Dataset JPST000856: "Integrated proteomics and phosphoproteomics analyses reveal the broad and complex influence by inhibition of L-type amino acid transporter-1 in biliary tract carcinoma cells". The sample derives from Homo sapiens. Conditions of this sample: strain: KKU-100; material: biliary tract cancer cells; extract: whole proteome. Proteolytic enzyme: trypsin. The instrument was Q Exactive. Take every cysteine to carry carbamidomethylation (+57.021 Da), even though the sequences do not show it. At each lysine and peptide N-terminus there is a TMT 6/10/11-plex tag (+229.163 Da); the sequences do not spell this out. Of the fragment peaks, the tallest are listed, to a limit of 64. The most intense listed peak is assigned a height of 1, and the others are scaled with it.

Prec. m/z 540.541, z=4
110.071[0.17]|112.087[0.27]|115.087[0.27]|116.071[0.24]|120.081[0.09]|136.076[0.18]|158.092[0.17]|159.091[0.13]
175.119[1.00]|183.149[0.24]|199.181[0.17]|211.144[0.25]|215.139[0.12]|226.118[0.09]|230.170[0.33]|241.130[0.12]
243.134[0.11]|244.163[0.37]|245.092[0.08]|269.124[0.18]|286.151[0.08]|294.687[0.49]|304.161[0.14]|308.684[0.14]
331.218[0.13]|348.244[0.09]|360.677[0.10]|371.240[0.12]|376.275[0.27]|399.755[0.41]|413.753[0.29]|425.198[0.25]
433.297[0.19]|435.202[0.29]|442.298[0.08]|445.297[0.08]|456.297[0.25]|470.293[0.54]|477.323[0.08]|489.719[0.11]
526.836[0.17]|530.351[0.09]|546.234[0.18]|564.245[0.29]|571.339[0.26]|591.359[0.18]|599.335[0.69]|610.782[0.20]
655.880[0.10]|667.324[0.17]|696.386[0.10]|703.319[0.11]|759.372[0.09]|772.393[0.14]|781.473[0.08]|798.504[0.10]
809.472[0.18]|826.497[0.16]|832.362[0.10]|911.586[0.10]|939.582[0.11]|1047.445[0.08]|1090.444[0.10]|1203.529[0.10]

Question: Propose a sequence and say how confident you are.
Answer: TREPLILEEEREMER - firm, 99%

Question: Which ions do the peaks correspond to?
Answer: 112.087 = Imm-R-NH3; 158.092 = y1-NH3; 175.119 = y1; 183.149 = int. PL-CO; 211.144 = int. PL; 215.139 = int. LE-CO; 230.170 = whole tag; 243.134 = int. LE; 244.163 = b2++; 286.151 = y2-H2O; 304.161 = y2; 308.684 = b3++; 331.218 = b1; 360.677 = y5++; 413.753 = b5++; 425.198 = y6++; 435.202 = y3; 470.293 = b6++; 489.719 = y7++; 526.836 = b7++; 546.234 = y4-H2O; 564.245 = y4; 591.359 = b8++; 599.335 = b3-NH3; 610.782 = y9++; 655.880 = b9++; 667.324 = y10++; 696.386 = b4-NH3; 703.319 = y5-NH3; 772.393 = y12++; 798.504 = a5; 809.472 = b5-NH3; 826.497 = b5; 832.362 = y6-NH3; 911.586 = a6; 939.582 = b6; 1090.444 = y8-NH3; 1203.529 = y9-NH3

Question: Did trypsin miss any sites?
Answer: No cut occurred after R2 and R11, so the count is 2.

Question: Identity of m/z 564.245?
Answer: The identity of the m/z 564.245 peak is y4: the last 4 residues (EMER), charge 1+.

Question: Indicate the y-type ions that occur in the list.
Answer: y1, y2, y3, y4, y5, y6, y7, y9, y10 and y12.